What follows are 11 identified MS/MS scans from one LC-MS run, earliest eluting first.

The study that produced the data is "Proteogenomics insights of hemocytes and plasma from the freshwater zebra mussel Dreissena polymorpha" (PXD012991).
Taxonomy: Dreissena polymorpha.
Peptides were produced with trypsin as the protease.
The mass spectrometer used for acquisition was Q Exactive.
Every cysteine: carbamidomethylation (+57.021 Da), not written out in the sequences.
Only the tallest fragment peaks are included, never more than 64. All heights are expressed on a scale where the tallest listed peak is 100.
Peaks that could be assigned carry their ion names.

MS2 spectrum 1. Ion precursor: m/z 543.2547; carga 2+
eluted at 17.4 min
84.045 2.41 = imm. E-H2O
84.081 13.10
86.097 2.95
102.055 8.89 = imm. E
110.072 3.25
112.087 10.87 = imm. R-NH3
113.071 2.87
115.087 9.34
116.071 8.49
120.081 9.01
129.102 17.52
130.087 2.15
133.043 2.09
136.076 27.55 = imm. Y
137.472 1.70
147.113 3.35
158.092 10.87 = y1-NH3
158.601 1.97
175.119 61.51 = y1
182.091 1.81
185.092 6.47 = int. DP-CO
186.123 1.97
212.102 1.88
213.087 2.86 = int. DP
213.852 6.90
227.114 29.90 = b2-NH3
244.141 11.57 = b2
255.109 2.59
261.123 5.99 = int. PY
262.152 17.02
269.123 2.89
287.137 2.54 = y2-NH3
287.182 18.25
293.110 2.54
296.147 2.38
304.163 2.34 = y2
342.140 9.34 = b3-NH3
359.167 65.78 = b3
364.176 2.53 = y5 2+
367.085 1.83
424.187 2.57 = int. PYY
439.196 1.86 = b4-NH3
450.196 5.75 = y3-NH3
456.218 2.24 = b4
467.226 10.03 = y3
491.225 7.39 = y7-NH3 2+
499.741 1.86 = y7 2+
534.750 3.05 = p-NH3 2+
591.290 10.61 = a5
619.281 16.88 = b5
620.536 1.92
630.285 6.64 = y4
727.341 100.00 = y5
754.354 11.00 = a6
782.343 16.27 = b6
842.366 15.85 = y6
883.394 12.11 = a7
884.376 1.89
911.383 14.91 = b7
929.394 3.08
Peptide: SRDPYYER 0.90

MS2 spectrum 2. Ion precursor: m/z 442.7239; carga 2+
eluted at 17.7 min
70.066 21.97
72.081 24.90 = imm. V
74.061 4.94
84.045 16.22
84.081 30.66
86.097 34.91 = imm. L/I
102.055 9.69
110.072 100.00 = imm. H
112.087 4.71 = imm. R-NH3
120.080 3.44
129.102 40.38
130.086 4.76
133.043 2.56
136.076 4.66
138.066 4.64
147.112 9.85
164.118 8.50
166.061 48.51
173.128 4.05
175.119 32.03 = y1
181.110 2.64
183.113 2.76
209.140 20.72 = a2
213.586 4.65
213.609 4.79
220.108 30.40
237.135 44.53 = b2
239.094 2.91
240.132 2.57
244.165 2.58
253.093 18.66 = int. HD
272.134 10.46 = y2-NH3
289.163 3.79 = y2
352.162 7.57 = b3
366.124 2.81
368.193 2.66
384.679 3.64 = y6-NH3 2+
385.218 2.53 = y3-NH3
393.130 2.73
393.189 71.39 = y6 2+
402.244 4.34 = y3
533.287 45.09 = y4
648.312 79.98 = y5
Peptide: VHDMINR 0.99

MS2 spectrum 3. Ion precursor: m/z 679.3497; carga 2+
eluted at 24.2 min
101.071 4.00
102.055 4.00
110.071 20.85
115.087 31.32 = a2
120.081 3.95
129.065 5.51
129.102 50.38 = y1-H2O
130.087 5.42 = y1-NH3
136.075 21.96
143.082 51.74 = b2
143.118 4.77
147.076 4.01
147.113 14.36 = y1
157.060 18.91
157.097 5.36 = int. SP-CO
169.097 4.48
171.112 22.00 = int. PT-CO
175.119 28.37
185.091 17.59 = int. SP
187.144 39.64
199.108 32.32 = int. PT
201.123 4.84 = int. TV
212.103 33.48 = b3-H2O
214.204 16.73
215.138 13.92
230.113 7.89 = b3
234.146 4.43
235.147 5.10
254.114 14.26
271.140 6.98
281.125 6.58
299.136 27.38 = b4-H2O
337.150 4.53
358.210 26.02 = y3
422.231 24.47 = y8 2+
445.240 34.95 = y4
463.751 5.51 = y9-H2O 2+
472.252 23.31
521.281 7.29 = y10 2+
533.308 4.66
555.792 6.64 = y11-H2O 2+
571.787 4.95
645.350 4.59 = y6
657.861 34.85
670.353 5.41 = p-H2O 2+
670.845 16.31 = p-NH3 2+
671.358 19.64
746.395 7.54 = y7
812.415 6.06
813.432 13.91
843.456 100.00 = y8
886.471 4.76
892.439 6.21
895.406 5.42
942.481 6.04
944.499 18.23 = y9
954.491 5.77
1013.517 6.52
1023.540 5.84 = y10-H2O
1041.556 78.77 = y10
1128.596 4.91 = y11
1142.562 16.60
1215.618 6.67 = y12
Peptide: AASSPTPTTVSPNK 0.99

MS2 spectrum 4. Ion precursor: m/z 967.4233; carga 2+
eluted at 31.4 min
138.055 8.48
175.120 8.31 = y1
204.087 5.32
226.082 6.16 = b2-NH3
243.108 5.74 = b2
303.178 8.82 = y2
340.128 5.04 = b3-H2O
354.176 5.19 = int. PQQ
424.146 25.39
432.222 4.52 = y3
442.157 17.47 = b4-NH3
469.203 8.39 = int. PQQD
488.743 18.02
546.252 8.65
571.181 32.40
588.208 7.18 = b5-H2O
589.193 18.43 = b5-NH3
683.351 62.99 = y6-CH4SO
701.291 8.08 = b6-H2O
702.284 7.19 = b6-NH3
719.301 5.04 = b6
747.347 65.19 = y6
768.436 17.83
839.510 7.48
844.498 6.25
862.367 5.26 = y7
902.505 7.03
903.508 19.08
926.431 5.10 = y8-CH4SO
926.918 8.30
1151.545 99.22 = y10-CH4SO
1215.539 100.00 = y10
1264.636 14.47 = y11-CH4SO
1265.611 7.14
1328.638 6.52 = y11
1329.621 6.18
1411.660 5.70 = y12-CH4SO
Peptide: QNDTM[+15.9949]LPQQDPM[+15.9949]AEQR 0.99

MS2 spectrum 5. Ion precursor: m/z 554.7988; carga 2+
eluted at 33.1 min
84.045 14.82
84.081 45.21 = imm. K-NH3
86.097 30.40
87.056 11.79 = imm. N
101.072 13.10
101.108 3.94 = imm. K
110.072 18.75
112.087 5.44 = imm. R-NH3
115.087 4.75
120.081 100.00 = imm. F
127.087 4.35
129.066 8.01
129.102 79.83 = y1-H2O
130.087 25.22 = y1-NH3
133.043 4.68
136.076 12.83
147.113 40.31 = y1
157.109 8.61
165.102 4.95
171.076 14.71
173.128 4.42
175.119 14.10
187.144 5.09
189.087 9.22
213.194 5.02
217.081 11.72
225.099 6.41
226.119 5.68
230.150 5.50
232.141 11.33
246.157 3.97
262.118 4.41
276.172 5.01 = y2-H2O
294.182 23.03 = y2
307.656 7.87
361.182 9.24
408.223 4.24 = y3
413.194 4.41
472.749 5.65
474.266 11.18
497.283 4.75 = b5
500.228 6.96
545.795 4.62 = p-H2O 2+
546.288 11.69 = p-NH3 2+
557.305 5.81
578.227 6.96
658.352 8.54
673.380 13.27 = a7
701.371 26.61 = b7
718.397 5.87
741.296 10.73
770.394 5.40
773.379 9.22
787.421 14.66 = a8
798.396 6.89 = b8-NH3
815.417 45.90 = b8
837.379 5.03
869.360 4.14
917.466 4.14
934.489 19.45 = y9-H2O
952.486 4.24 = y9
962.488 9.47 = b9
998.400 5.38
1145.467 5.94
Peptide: RPATAGFNFK 0.99

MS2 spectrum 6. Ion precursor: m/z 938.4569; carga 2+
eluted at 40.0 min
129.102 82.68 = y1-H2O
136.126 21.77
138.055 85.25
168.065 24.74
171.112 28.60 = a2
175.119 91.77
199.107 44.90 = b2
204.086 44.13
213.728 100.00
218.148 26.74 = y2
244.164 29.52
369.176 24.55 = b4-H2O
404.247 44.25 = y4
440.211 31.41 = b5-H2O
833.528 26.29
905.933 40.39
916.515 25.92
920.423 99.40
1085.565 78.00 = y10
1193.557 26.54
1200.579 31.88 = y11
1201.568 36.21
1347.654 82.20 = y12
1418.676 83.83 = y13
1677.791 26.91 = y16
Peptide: TPTSAAFDSQESHISVAK 0.90

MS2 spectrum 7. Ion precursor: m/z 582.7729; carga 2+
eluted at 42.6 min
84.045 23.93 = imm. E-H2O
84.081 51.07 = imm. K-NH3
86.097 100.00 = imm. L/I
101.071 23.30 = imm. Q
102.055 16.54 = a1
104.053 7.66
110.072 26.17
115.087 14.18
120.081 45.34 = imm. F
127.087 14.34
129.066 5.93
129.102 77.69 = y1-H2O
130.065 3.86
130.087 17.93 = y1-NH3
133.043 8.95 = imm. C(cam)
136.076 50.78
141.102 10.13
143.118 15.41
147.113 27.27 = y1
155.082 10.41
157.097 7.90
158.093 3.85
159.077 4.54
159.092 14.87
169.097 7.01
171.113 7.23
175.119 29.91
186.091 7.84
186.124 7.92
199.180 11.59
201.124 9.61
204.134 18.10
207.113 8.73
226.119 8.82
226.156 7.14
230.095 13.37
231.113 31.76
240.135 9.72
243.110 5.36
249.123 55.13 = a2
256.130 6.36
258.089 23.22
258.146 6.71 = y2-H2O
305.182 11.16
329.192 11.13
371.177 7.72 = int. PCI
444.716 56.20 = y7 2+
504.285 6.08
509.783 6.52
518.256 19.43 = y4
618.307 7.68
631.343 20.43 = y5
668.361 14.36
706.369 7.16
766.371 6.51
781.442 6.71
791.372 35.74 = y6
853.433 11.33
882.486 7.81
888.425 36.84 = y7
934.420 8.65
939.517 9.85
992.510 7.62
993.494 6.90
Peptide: EFPCINQEK 0.99

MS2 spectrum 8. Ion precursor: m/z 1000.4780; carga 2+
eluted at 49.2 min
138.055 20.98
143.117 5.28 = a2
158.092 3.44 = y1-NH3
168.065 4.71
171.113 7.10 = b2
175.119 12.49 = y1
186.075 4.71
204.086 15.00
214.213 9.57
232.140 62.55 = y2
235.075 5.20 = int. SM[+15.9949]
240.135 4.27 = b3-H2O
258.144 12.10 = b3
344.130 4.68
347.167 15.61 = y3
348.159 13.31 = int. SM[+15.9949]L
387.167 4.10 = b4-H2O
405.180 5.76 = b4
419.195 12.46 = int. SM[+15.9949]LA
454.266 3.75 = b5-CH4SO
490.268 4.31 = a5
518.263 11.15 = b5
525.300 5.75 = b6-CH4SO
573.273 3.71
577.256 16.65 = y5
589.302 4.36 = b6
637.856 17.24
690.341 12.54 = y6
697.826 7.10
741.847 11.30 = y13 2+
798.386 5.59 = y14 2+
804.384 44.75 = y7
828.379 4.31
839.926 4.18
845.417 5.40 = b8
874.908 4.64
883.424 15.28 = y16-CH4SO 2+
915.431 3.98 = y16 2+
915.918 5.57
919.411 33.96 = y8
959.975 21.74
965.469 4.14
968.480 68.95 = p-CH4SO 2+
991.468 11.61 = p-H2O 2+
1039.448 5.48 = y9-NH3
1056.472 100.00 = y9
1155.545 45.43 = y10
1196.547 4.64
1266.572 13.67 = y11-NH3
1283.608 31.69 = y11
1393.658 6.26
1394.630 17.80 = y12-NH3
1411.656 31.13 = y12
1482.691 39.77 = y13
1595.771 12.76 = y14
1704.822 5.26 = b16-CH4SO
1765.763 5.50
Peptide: AVSM[+15.9949]LAQQVHDNLTEDGR 0.99

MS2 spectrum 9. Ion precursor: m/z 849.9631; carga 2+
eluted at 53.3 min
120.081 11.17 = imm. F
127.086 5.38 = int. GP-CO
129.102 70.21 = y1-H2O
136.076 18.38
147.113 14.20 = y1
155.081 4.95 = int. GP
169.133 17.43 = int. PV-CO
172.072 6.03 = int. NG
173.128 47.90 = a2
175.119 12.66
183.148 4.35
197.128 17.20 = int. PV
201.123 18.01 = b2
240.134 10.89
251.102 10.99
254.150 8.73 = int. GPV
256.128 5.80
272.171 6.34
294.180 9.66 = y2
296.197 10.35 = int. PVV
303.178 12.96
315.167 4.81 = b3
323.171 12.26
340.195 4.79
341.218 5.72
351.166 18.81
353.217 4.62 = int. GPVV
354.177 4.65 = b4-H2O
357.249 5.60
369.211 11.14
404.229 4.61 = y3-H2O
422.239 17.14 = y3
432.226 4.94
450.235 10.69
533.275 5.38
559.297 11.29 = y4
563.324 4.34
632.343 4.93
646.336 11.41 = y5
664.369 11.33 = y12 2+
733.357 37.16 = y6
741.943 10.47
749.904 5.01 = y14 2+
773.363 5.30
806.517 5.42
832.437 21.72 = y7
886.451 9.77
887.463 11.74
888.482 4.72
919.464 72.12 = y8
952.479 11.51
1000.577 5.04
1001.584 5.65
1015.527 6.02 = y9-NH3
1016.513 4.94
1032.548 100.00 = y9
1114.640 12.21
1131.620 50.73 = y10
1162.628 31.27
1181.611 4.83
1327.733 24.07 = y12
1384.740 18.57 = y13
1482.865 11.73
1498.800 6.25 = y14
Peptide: SINGPVVLSVSSHQFK 0.99

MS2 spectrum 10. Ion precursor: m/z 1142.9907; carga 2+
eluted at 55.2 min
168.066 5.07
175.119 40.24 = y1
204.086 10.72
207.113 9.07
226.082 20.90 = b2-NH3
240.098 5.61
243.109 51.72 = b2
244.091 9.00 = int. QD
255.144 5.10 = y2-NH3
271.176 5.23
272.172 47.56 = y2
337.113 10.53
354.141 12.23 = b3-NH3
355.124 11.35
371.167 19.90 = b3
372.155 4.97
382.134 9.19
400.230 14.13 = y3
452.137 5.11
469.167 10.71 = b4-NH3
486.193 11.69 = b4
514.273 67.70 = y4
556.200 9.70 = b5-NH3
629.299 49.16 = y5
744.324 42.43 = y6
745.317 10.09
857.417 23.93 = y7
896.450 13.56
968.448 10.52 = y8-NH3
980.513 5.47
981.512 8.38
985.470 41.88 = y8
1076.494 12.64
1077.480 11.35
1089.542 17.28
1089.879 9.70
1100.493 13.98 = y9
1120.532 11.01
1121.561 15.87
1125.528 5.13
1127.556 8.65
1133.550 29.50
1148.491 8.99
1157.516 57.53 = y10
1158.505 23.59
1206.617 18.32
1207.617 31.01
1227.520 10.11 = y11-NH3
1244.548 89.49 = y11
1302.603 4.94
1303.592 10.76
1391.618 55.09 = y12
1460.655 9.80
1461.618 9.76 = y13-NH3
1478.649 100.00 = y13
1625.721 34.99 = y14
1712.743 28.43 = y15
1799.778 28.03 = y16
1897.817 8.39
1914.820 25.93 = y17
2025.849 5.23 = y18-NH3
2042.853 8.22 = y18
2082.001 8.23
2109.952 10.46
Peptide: NQQDSSFSFSGDQIDDNQPR 0.99

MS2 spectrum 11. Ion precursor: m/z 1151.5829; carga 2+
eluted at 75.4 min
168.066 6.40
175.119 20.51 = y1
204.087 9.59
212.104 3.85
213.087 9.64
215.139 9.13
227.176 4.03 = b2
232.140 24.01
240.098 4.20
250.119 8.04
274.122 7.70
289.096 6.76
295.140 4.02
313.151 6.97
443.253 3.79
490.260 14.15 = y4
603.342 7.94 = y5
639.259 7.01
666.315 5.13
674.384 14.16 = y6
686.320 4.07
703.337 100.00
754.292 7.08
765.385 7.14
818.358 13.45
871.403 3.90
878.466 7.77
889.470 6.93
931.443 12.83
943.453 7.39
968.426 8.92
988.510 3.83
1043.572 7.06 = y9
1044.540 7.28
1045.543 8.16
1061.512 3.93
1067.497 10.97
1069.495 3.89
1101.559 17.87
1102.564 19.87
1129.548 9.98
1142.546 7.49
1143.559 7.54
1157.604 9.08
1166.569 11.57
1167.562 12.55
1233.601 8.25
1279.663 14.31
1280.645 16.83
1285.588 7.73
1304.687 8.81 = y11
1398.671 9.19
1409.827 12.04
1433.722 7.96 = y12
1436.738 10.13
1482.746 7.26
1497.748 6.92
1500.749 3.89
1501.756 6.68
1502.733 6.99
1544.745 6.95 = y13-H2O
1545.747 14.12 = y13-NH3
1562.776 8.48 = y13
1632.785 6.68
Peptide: ILEQQQEEFNQQIALSLDR 0.99